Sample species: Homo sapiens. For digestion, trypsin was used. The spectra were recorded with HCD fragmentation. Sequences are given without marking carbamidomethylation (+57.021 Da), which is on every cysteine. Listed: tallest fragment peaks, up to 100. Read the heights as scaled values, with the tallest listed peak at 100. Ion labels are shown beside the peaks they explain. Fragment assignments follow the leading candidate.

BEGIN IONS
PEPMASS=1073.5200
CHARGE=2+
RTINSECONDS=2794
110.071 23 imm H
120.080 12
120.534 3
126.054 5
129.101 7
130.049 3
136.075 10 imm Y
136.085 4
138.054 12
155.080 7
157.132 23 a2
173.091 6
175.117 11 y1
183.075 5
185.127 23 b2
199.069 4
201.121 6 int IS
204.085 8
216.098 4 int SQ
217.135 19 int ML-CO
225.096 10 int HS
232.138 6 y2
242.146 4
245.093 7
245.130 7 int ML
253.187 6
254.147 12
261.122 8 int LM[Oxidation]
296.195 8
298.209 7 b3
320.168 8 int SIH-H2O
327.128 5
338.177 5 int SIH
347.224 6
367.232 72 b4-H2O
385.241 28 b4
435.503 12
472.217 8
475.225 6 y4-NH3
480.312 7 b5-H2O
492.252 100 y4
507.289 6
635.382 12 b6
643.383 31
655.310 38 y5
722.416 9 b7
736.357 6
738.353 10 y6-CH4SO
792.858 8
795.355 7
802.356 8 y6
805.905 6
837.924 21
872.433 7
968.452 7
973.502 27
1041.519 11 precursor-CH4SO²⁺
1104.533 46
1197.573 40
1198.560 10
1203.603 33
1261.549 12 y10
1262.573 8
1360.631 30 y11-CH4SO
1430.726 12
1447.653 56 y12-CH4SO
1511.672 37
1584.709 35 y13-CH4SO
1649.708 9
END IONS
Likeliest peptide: ALISIHSYSQMLM[Oxidation]YPYGR - toss-up; alternatively ALISIHSYSQM[Oxidation]LMYPYGR - toss-up
The site of the modification is ambiguous.
Protein match: Carboxypeptidase A5 (CPA5, Q8WXQ8); Protein positions: 318-335; Protein's organism: Homo sapiens; Precursor neutral mass: 2145.025 Da